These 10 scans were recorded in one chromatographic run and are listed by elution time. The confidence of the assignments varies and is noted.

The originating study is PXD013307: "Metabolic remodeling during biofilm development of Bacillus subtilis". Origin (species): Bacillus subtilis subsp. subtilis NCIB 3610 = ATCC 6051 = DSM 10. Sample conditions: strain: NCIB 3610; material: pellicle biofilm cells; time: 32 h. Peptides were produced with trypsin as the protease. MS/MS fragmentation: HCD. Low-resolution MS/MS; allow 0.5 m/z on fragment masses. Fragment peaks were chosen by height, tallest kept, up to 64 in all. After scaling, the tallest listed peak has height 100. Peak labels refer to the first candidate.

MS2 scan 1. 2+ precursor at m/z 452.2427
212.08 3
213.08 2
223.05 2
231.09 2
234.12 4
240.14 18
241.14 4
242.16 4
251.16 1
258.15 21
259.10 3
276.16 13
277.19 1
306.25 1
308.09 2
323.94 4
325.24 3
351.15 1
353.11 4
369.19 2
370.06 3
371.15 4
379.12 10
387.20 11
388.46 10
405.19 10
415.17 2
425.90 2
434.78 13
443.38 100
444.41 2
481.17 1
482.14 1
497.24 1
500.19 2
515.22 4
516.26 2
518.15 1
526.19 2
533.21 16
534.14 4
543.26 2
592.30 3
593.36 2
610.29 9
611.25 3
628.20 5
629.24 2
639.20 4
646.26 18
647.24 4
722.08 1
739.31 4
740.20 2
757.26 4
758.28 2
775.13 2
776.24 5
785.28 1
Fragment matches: y2 +EK (276.16), y3 +E (405.19), y4 +K (533.21), y5 +I (646.26), b2 +EQ (258.15), b3 +I (371.15), y3-H2O (387.20), y4-H2O (515.22), b2-H2O (240.14), b3-H2O (353.11), b5-H2O (610.29), b6-H2O (739.31), p-H2O 2+ (443.38), y4 M+1 (534.14), y5 M+1 (647.24)
Putative peptide: EQIKEEK
ID confidence: probable, 85%
Runners-up: something else (unlikely, 15%)
Bonds covered: 4 of 6 | Measured neutral mass: 902.471 Da

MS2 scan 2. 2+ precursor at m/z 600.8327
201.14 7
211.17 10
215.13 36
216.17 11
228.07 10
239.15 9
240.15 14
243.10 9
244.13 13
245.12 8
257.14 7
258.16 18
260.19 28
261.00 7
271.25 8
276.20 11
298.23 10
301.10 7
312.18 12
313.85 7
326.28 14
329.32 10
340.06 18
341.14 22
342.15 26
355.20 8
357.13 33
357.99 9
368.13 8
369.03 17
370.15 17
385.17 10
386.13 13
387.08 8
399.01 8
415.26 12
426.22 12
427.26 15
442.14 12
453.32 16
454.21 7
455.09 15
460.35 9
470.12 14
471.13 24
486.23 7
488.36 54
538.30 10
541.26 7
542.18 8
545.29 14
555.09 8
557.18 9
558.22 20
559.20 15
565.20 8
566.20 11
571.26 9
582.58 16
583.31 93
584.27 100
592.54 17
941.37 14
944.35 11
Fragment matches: y2 +LK (260.19), y4 +AE (460.35), y8 (944.35), b2 +KQ (257.14), b3 +Q (385.17), b8 (941.37), y2-NH3 (243.10), y5-H2O (541.26), y5-H2O 2+ (271.25), b2-H2O (239.15), b2-NH3 (240.15), b3-NH3 (368.13), a3 (357.13)
Putative peptide: KQQQEVAELK
ID confidence: likely, 65%
Runners-up: something else (unlikely, 35%)
Measured neutral mass: 1199.651 Da

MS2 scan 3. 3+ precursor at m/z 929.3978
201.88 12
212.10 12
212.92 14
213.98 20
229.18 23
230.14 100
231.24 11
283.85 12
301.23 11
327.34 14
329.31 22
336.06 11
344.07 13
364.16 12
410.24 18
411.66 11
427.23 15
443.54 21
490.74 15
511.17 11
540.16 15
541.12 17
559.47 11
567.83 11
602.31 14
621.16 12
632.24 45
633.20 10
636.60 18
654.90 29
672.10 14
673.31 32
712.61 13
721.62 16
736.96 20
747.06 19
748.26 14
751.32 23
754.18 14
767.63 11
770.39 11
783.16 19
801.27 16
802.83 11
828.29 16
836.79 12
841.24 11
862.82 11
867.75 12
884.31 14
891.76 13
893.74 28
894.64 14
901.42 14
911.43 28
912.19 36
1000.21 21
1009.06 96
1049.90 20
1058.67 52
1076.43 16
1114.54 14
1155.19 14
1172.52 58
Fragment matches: y5 (632.24), y11 2+ (673.31), y14 2+ +VNN (836.79), y15 2+ +N (893.74), b2 +DN (230.14), b3 +V (329.31), b6 +DNN (672.10), b10 (1114.54), b2-H2O (212.10), b2-NH3 (212.92), b5-H2O (540.16), b5-NH3 (541.12), b7-NH3 (754.18), y5 M+1 (633.20)
Putative peptide: DNVDNNVNDNVNNNRVNDDNNNDR
ID confidence: probable, 90%
Bonds covered: 7 of 23 | Measured neutral mass: 2785.172 Da

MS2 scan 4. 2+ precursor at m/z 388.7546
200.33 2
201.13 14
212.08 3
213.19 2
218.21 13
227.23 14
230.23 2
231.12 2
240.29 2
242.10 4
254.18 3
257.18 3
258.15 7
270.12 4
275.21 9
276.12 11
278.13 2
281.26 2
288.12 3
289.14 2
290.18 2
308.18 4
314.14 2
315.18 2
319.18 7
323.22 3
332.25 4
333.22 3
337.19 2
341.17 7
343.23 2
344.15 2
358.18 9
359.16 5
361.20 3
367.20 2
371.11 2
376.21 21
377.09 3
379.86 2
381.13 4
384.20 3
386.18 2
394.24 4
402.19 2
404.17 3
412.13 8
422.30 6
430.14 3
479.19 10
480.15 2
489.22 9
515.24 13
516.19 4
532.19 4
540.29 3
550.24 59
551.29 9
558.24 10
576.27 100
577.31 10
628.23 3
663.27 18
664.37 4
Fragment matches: y2 +KK (275.21), y3 +F (422.30), y4 +G (479.19), y5 +A (550.24), y6 +L (663.27), b2 +LL (227.23), b4-H2O (337.19), a3 (270.12), y4 M+1 (480.15), y5 M+1 (551.29), y6 M+1 (664.37)
Putative peptide: LLAGFKK
ID confidence: probable, 85%
Runners-up: something else (unlikely, 15%)
Bonds covered: 5 of 6 | Measured neutral mass: 775.495 Da

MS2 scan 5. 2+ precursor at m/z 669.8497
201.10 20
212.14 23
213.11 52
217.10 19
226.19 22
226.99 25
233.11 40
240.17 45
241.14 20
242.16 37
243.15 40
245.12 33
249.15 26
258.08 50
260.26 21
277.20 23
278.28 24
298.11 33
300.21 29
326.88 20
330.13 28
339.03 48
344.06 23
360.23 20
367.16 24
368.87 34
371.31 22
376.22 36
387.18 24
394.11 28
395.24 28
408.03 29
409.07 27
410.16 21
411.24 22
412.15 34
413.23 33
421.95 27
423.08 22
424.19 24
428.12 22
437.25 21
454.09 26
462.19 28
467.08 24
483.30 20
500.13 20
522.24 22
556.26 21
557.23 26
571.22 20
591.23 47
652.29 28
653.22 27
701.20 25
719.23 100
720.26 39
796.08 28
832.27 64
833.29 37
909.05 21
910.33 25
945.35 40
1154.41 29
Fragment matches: y4 (462.19), y5 +E (591.23), y6 +Q (719.23), y6 2+ (360.23), y7 +L (832.27), y8 +L (945.35), b3 +ETY (394.11), y3-NH3 (344.06), y6-H2O (701.20), y6 M+1 (720.26), y7 M+1 (833.29)
Putative peptide: ETYLLQETVSR
ID confidence: likely, 75%
Runners-up: something else (unlikely, 25%)
Measured neutral mass: 1337.685 Da

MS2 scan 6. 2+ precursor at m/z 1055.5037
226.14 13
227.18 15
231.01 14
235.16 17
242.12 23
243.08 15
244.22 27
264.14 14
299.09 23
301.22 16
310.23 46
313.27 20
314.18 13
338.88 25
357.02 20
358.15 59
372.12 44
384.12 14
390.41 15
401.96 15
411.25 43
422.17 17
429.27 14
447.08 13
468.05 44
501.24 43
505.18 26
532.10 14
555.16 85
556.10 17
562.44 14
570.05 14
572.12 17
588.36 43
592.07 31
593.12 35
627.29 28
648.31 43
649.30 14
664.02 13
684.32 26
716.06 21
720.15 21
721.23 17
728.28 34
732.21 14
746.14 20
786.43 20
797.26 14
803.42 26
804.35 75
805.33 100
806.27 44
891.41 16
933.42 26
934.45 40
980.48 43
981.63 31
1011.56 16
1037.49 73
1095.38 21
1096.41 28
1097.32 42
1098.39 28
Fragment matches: no assignments
Putative peptide: unassigned
Measured neutral mass: 2108.993 Da

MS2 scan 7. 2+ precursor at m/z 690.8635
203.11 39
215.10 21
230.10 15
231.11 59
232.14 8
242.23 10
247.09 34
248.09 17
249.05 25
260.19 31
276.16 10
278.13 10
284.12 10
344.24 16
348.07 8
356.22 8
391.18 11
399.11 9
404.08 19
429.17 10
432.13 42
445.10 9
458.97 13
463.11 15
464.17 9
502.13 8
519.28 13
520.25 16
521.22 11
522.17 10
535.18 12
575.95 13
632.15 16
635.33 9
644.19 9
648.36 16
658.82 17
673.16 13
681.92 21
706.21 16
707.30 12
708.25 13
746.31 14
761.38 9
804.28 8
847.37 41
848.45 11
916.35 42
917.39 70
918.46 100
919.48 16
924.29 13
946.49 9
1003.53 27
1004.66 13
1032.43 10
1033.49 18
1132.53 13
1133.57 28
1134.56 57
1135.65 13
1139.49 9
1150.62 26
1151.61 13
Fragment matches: y2 +MK (278.13), y3 +L (391.18), y4 +Q (519.28), y6 +NL (746.31), y7 +T (847.37), y8 +V (946.49), y9 +G (1003.53), y10 +F (1150.62), y10 2+ (575.95), b2 +TE (231.11), b6 (635.33), y2-H2O (260.19), y10-NH3 (1133.57), a2 (203.11), p-H2O 2+ (681.92), y7 M+1 (848.45), y9 M+1 (1004.66), y10 M+1 (1151.61)
Putative peptide: TEFGVTNLQLMK
ID confidence: confident, 99%
Bonds covered: 8 of 11 | Measured neutral mass: 1379.712 Da

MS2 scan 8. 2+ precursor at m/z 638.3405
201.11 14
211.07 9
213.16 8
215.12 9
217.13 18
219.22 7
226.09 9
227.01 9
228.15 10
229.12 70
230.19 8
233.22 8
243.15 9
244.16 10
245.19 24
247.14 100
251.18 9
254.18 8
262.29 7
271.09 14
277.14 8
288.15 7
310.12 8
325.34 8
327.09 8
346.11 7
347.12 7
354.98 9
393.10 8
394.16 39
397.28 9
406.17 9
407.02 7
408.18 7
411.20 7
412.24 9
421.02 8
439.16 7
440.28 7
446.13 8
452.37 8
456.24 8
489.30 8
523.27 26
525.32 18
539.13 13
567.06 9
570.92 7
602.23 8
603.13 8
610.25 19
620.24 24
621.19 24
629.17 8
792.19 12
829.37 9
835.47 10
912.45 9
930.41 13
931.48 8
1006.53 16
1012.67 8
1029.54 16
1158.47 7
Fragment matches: y2 +EV (247.14), y3 +V (346.11), b2 +VK (228.15), b7 (829.37), b8 +T (930.41), b9 +V (1029.54), y2-H2O (229.12), b2-NH3 (211.07), b8-H2O (912.45), b8 M+1 (931.48)
Putative peptide: VKGPFNWTVEV
ID confidence: likely, 75%
Runners-up: something else (unlikely, 25%)
Measured neutral mass: 1274.666 Da

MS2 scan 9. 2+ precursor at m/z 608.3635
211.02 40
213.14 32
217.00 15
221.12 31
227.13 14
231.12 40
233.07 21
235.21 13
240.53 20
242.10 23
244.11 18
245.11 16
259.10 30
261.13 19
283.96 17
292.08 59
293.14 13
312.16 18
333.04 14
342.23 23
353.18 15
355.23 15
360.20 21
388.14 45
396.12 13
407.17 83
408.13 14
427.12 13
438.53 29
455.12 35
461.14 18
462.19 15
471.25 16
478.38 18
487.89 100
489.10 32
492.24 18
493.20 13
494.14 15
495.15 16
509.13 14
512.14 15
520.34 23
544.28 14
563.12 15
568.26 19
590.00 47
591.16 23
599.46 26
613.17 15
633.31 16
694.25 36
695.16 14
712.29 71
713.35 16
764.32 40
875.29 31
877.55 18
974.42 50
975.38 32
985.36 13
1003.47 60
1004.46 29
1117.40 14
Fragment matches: y3 +PYK (407.17), y4 +L (520.34), y5 +I (633.31), y6 +M (764.32), y7 +L (877.55), y8 +P (974.42), y8 2+ (487.89), y9 2+ +L (544.28), b3 +GAL (242.10), y2-H2O (292.08), p-H2O 2+ (599.46), y3 M+1 (408.13), y8 M+1 (975.38)
Putative peptide: GALPLMILPYK
ID confidence: probable, 95%
Bonds covered: 7 of 10 | Measured neutral mass: 1214.712 Da

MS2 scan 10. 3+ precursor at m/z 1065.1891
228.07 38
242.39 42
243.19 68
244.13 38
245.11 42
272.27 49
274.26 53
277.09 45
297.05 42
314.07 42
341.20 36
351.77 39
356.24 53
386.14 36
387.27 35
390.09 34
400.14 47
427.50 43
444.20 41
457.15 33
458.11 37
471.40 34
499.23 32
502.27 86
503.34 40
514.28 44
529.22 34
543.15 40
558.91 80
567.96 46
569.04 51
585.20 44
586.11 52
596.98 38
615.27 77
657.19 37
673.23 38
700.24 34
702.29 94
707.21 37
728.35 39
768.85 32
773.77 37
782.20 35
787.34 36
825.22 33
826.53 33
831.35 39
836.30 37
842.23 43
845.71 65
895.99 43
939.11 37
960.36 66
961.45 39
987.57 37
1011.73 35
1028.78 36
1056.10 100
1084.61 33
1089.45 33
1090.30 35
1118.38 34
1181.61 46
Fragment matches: y4 (502.27), y5 +L (615.27), y6 +S (702.29), y7 +E (831.35), y8 +E (960.36), y9 +E (1089.45), b2 +YL (277.09), b3 +L (390.09), b22 2+ (1181.61), y8 M+1 (961.45)
Putative peptide: YLLANGLGSDTDIAVQDDIEEEESLDIVR selected as M+1
ID confidence: probable, 90%
Bonds covered: 8 of 28 | Measured neutral mass: 3192.545 Da (M+1 peak)